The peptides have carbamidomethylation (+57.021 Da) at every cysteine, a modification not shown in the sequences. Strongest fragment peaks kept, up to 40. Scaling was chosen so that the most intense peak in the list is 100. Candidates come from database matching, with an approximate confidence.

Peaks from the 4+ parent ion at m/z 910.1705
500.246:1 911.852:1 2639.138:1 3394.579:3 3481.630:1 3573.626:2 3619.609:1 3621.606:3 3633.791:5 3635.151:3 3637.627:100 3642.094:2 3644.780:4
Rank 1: ADAQQNKFNKDQQSAFYEILNM[Oxidation]PNLNEEQR and a potassium ion in place of a proton (+37.956 Da), position not fixed by the fragments
Estimated confidence: 40%
Runners-up: -
Precursor neutral mass: 3636.653 Da
Fragment matches: parent = 3637.63, b22 = 2639.14, y8^2+ = 500.25

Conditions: Sample from Homo sapiens. Sample details: strain: Caco-2; material: cells. Peptides were produced with trypsin as the protease. Measured on Q Exactive. Note that fragments of known charge are reported as if singly charged.